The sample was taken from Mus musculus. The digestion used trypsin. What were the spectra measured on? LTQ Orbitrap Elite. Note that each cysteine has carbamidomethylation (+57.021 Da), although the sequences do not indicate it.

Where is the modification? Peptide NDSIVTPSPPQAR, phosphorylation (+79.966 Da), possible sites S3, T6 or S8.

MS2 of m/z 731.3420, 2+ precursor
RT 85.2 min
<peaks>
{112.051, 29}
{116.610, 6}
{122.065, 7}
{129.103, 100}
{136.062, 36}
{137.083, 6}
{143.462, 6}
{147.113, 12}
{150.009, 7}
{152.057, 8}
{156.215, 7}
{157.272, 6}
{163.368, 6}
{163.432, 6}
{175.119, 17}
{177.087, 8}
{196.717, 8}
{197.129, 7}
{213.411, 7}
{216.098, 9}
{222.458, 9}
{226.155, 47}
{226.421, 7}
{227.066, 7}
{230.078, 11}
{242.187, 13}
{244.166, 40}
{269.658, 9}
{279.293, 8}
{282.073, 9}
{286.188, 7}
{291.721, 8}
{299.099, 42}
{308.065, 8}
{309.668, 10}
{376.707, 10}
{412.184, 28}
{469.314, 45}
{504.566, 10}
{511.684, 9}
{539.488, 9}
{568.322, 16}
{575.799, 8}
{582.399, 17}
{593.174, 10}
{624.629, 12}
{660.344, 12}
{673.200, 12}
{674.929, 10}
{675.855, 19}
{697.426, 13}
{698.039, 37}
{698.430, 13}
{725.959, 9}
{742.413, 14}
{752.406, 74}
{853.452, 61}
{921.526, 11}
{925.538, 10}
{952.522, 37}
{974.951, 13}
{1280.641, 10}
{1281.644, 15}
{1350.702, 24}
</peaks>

The modification must be on S3, not on T6, to fit y8 at 853.452 and y9 at 952.522. Supporting ion data: y7 at 752.406, y8 at 853.452 and y9 at 952.522. Fit: S3, not S8. Result: site S3, NDS[+79.9663]IVTPSPPQAR.

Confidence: confident
Fragment assignments: 175.12 is y1, 230.08 is b2, 299.10 is b3-H3PO4, 376.71 is y7++, 412.18 is b4-H3PO4, 568.32 is y5, 752.41 is y7, 853.45 is y8, 952.52 is y9